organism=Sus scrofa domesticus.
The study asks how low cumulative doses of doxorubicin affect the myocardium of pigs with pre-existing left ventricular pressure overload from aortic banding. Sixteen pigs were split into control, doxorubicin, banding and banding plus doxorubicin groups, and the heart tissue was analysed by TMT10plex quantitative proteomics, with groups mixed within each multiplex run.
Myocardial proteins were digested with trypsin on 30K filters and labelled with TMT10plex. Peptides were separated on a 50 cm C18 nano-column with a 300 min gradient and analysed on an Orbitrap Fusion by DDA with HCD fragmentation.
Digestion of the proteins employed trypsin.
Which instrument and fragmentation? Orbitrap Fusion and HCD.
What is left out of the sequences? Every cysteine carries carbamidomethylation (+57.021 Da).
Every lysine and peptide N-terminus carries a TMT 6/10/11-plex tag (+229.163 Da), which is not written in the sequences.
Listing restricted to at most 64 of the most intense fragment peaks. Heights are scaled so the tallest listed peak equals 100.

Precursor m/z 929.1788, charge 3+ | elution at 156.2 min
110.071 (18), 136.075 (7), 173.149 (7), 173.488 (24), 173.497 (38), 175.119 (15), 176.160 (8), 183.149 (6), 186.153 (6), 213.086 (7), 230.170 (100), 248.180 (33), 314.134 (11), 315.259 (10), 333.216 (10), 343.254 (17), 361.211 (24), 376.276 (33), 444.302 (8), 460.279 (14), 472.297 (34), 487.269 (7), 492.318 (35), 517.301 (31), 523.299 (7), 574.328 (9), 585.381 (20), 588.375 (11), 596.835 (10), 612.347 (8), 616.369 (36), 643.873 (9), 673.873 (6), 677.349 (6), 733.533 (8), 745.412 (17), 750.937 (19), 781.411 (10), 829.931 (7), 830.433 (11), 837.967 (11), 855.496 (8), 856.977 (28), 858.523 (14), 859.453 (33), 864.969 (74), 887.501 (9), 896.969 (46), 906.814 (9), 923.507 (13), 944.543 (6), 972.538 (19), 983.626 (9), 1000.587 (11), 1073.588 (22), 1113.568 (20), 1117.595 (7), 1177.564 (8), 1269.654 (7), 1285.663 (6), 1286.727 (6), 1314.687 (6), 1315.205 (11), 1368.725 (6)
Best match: LEICNLTPDTLTSDSYKK
Match confidence: confident
Molecular formula: C114[13C]12H208N25[15N]3O39S
Error: -1.5 ppm
Share of listed intensity explained: 43%
Annotation:
ion	m/z
immonium Y	136.075
intact tag	230.170
int. TPD	314.134
a1+	315.259
b1+	343.254
y1+	376.276
a2+	444.302
b2+	472.297
y4++	492.318
b3+	585.381
y7++	643.873
y2+	733.533
b4+	745.412
y9++	750.937
y11++	856.977
b5+	859.453
precursor-NH3+++	923.507
a6+	944.543
b6+	972.538
y4+	983.626
b7+	1073.588
b9+	1285.663
y7+	1286.727